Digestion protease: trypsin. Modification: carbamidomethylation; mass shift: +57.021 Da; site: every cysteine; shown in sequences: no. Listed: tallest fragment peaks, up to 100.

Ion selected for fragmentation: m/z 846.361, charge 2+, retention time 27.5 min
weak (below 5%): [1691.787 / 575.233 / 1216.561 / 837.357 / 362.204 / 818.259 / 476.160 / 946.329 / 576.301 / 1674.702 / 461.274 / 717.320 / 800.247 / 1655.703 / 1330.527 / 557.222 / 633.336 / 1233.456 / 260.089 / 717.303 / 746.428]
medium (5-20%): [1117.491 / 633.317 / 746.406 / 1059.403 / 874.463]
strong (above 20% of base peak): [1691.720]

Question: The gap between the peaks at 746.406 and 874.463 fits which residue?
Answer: Measured gap 128.057 versus residue mass 128.059: a match to glutamine (Q).

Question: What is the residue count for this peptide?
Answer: It contains 15 residues.

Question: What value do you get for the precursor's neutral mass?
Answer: 1690.707 Da; that is (m/z − 1.00728) times 2.

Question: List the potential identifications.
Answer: SGDSEVY(+79.97)QLGDVSQK [confident]

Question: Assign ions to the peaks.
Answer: 1691.720 = p; 1117.491 = y9; 633.317 = y6; 746.406 = y7; 1059.403 = b9; 874.463 = y8; 575.233 = b6; 1216.561 = y10; 837.357 = p-H2O++; 362.204 = y3; 818.259 = b7; 476.160 = b5; 946.329 = b8; 576.301 = y5; 461.274 = y4; 800.247 = b7-H2O; 1330.527 = b12; 557.222 = b6-H2O; 260.089 = b3

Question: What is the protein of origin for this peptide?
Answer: Single-stranded DNA-binding protein, mitochondrial (SSBP1, Q04837), residues 67 to 81.